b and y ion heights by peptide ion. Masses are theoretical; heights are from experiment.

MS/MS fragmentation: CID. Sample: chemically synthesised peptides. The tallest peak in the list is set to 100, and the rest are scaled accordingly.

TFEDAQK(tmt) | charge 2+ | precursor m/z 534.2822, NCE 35
249.123 / 31.0% b2, 345.703 / 2.0% y4^2,
376.276 / 100.0% y1, 378.166 / 22.0% b3,
410.224 / 24.0% y5^2, 483.758 / 14.0% y6^2,
493.193 / 21.0% b4, 504.334 / 90.0% y2,
564.230 / 31.0% b5, 575.371 / 25.0% y3,
690.398 / 36.0% y4, 692.289 / 34.0% b6,
819.441 / 45.0% y5

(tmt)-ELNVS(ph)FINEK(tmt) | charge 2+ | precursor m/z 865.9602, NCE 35
359.213 / 38.0% b1, 376.276 / 100.0% y1,
440.260 / 2.0% y5^2, 472.297 / 35.0% b2,
505.318 / 35.0% y2, 523.760 / 8.0% y6^2,
573.294 / 6.0% y7^2, 586.340 / 60.0% b3,
619.361 / 61.0% y3, 630.315 / 4.0% y8^2,
685.408 / 49.0% b4, 686.857 / 66.0% y9^2,
732.445 / 37.0% y4, 852.407 / 15.0% b5,
879.514 / 74.0% y5, 999.475 / 6.0% b6,
1046.512 / 29.0% y6, 1112.559 / 27.0% b7,
1145.581 / 12.0% y7, 1226.602 / 12.0% b8,
1259.623 / 16.0% y8, 1355.645 / 32.0% b9,
1372.708 / 19.0% y9

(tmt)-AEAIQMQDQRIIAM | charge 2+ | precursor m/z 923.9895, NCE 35
301.207 / 6.0% b1, 430.250 / 19.0% b2,
501.287 / 25.0% b3, 603.365 / 5.0% y5,
614.371 / 30.0% b4, 617.308 / 1.0% y10^2,
673.850 / 2.0% y11^2, 700.861 / 32.0% b10^2,
709.368 / 3.0% y12^2, 731.423 / 94.0% y6,
742.430 / 23.0% b5, 757.403 / 30.0% b11^2,
773.889 / 5.0% y13^2, 813.945 / 48.0% b12^2,
846.450 / 11.0% y7, 849.464 / 32.0% b13^2,
873.470 / 20.0% b6, 974.509 / 6.0% y8,
1001.529 / 13.0% b7, 1105.549 / 9.0% y9,
1116.556 / 100.0% b8, 1233.608 / 12.0% y10,
1244.614 / 4.0% b9, 1346.692 / 9.0% y11,
1400.715 / 3.0% b10, 1417.729 / 11.0% y12,
1513.799 / 1.0% b11, 1546.772 / 6.0% y13

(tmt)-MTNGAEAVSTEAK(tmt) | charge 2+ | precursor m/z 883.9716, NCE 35
361.211 / 19.0% b1, 376.276 / 29.0% y1,
447.313 / 54.0% y2, 462.258 / 13.0% b2,
532.295 / 2.0% y8^2, 576.301 / 37.0% b3,
633.323 / 22.0% b4, 677.403 / 27.0% y4,
703.870 / 3.0% y12^2, 704.360 / 38.0% b5,
764.435 / 100.0% y5, 833.402 / 74.0% b6,
863.504 / 40.0% y6, 904.440 / 63.0% b7,
934.541 / 61.0% y7, 1003.508 / 70.0% b8,
1063.583 / 34.0% y8, 1090.540 / 15.0% b9,
1134.620 / 15.0% y9, 1191.642 / 42.0% y10,
1305.685 / 18.0% y11, 1320.630 / 32.0% b11,
1391.667 / 21.0% b12, 1406.732 / 32.0% y12

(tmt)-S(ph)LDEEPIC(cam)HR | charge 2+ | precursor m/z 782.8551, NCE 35
312.178 / 6.0% y2, 397.169 / 8.0% b1,
472.209 / 14.0% y3, 528.232 / 13.0% y8^2,
584.774 / 3.0% y9^2, 585.293 / 2.0% y4,
625.280 / 55.0% b3, 682.345 / 100.0% y5,
695.799 / 5.0% b9^2, 754.322 / 23.0% b4,
811.388 / 34.0% y6, 883.365 / 52.0% b5,
940.431 / 85.0% y7, 980.418 / 2.0% b6,
1055.458 / 15.0% y8, 1093.502 / 10.0% b7,
1168.542 / 16.0% y9, 1253.532 / 3.0% b8,
1390.591 / 10.0% b9

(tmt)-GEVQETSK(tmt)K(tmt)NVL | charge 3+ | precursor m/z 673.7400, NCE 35
287.192 / 8.7% b1, 416.234 / 43.5% b2,
515.303 / 21.7% b3, 530.368 / 17.4% y5^2,
573.884 / 21.7% y6^2, 624.408 / 100.0% y7^2,
643.361 / 30.4% b4, 659.374 / 78.2% b8^2,
688.929 / 17.4% y8^2, 702.471 / 21.7% y4,
752.959 / 21.7% y9^2, 772.404 / 65.2% b5,
802.493 / 43.5% y10^2, 838.003 / 4.3% b9^2,
867.014 / 65.2% y11^2, 873.452 / 13.0% b6,
960.484 / 4.3% b7, 1146.761 / 8.7% y6

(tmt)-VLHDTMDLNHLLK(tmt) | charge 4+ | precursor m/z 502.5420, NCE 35
290.194 / 16.0% b3^2, 301.726 / 3.0% y3^2,
329.239 / 4.0% b1, 347.708 / 33.0% b4^2,
370.255 / 9.0% y4^2, 376.276 / 32.0% y1,
398.232 / 16.0% b5^2, 427.276 / 4.0% y5^2,
438.586 / 2.0% y9^3, 442.323 / 18.0% b2,
463.752 / 33.0% b6^2, 469.241 / 79.0% b10^3,
476.929 / 2.0% y10^3, 483.819 / 20.0% y6^2,
489.360 / 100.0% y2, 506.936 / 9.0% b11^3,
521.265 / 30.0% b7^2, 522.615 / 8.0% y11^3,
541.332 / 10.0% y7^2, 544.631 / 8.0% b12^3,
560.310 / 1.0% y12^3, 577.807 / 9.0% b8^2,
579.382 / 6.0% b3, 602.444 / 18.0% y3,
606.852 / 18.0% y8^2, 634.829 / 54.0% b9^2,
657.376 / 27.0% y9^2, 694.409 / 22.0% b4,
703.358 / 34.0% b10^2, 714.890 / 28.0% y10^2,
759.900 / 2.0% b11^2

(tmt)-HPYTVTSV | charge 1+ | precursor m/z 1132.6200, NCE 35
367.229 / 53.0% b1, 464.282 / 3.0% b2,
506.282 / 1.0% y5, 627.345 / 19.0% b3,
669.345 / 2.0% y6, 728.393 / 38.0% b4,
766.398 / 67.0% y7, 827.461 / 100.0% b5,
928.509 / 51.0% b6, 1015.541 / 38.0% b7

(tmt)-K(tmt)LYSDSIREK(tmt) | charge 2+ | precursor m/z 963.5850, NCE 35
376.276 / 13.0% y1, 505.318 / 4.0% y2,
576.837 / 1.0% b6^2, 587.428 / 16.0% b1,
633.379 / 2.0% b7^2, 661.419 / 5.0% y3,
670.375 / 3.0% y9^2, 700.512 / 9.0% b2,
711.429 / 5.0% b8^2, 774.503 / 8.0% y4,
775.951 / 14.0% b9^2, 861.536 / 89.0% y5,
863.576 / 14.0% b3, 950.608 / 3.0% b4,
976.562 / 2.0% y6, 1063.594 / 10.0% y7,
1065.635 / 100.0% b5, 1152.667 / 4.0% b6,
1226.658 / 10.0% y8, 1265.751 / 4.0% b7,
1339.742 / 13.0% y9, 1421.852 / 3.0% b8,
1550.894 / 9.0% b9